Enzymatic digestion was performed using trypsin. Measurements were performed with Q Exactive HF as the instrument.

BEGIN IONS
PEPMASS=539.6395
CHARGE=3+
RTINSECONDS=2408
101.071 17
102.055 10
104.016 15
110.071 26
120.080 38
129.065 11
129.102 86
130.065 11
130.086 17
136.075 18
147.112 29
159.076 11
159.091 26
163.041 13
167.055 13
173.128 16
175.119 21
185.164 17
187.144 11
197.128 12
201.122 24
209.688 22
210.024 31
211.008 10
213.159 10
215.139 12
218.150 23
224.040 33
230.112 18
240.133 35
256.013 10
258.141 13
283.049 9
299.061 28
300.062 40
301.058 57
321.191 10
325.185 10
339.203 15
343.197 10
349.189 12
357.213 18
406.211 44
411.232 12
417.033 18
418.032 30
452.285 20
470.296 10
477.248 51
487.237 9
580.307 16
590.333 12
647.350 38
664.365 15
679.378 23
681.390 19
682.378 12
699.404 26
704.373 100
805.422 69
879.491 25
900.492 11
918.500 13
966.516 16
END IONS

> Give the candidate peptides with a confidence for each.
EKVITQLTGGLAGMAK
Reliability: 0.99

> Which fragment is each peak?
101.07 (Q immonium), 102.06 (a1), 129.07 (internal-AG), 129.10 (y1-H2O), 130.09 (y1-NH3), 147.11 (y1), 159.08 (internal-TG), 185.16 (internal-VI-CO), 187.14 (internal-IT-CO), 197.13 (internal-IT-H2O), 201.12 (y2-NH3), 213.16 (internal-VI), 215.14 (internal-IT), 218.15 (y2), 230.11 (internal-TQ), 240.13 (b2-H2O), 258.14 (b2), 325.19 (internal-ITQ-H2O), 339.20 (b3-H2O), 343.20 (internal-ITQ), 349.19 (y3), 357.21 (b3), 406.21 (y4), 452.29 (b4-H2O), 470.30 (b4), 477.25 (y5), 590.33 (y6), 647.35 (y7), 681.39 (b6-H2O), 682.38 (b6-NH3), 699.40 (b6), 704.37 (y8), 805.42 (y9), 900.49 (y10-H2O), 918.50 (y10)

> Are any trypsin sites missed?
No cut occurred after K2, so the count is 1.

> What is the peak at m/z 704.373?
m/z 704.373 represents y8, namely the last 8 residues (GGLAGMAK), charge 1+.

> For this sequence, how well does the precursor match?
The mass error is 0.0 ppm, as the calculated m/z is 539.6395.

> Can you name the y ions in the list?
y1, y2, y3, y4, y5, y6, y7, y8, y9 and y10.